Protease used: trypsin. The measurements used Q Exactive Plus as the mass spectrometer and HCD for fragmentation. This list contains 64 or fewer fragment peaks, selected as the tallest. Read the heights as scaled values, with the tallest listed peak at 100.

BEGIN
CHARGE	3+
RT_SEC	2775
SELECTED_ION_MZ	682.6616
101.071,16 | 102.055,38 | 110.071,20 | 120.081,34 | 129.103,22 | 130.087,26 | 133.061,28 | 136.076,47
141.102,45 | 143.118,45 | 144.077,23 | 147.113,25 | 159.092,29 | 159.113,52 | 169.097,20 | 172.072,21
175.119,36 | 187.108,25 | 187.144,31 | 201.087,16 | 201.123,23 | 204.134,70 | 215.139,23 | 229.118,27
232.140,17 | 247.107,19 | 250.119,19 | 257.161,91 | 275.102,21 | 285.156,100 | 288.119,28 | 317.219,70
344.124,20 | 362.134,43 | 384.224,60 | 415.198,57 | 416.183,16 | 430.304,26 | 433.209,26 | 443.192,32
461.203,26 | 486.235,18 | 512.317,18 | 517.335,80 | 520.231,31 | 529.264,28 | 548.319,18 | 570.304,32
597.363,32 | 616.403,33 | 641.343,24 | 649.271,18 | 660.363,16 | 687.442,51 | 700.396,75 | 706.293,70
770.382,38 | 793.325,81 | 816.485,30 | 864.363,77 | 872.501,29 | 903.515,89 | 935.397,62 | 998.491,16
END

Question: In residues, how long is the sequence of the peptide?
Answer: 18 residues in total.

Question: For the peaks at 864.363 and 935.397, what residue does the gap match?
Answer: Between the peaks lies a gap of 71.034, matching alanine (A), for which the residue mass is 71.037.

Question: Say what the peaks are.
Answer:
m/z 175.12: y1 +R
m/z 232.14: y2 +G
m/z 520.23: y4 +C[Carbamidomethyl]Q
m/z 649.27: y5 +E
m/z 706.29: y6 +G
m/z 793.33: y7 +S
m/z 864.36: y8 +A
m/z 935.40: y9 +A
m/z 172.07: b1 +[Carbamidomethyl]-N
m/z 285.16: b2 +L
m/z 384.22: b3 +V
m/z 570.30: b4 +W
m/z 641.34: b5 +A
m/z 770.38: b6 +E
m/z 998.49: b8 +VE
m/z 144.08: a1
m/z 257.16: a2
m/z 486.24: internal-VWAE
m/z 101.07: imm Q
m/z 102.06: imm E
m/z 159.09: imm W

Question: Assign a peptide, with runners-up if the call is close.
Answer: [Carbamidomethyl]-NLVWAEVEIAASGEC[Carbamidomethyl]QGR 90%

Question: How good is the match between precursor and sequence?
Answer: Against the calculated m/z of 682.6618, the error is -0.3 ppm.

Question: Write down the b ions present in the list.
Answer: b1, b2, b3, b4, b5, b6 and b8.